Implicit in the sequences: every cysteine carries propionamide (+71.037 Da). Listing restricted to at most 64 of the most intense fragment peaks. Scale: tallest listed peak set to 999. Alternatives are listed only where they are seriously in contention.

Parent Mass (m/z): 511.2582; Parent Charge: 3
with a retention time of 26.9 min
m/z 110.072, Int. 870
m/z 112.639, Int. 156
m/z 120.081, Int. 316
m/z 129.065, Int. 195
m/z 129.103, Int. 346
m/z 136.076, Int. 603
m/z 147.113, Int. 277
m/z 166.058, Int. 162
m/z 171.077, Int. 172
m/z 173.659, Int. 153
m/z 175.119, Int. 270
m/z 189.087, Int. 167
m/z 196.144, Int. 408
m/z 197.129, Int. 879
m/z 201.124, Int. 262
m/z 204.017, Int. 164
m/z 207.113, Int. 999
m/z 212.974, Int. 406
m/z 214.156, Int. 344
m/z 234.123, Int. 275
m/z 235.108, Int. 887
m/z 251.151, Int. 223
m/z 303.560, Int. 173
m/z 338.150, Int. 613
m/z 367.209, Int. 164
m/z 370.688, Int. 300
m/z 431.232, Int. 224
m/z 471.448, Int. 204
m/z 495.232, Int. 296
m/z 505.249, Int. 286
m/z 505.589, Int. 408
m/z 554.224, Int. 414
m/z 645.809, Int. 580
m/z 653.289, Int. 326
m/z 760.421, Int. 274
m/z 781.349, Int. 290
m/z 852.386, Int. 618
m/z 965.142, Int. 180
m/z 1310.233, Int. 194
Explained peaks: 175.119: y1 +R, 338.150: y2 +M(+31.99), 554.224: y4 +TD, 653.289: y5 +V, 781.349: y6 +Q, 852.386: y7 +A, 495.232: y8++ +H, 645.809: y11++ +STL, 431.232: b8-H2O++, 214.156: a2, 505.249: parent-H2O+++, 171.077: internal-ST-H2O, 189.087: internal-ST, 201.124: internal-IS, 251.151: internal-LH, 110.072: imm(H)
Possible identities:
1. QISTLHAQVTDM(+31.99)R (0.90)
Modifications: dioxidation on M12
Precursor mass error: +4.4 ppm
Bonds covered: 8 of 12
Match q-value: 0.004
Residues the ladder does not order: Q1-I2, S3-L5, T10-D11

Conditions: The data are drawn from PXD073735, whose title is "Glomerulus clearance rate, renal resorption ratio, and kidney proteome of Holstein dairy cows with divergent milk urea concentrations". The sample comes from Bos taurus. Conditions of this sample: strain: German Holstein; material: kidney cortex and medulla; medium: total mixed ration, 15% crude protein. Cleavage enzyme: trypsin. Recorded on Q Exactive HF.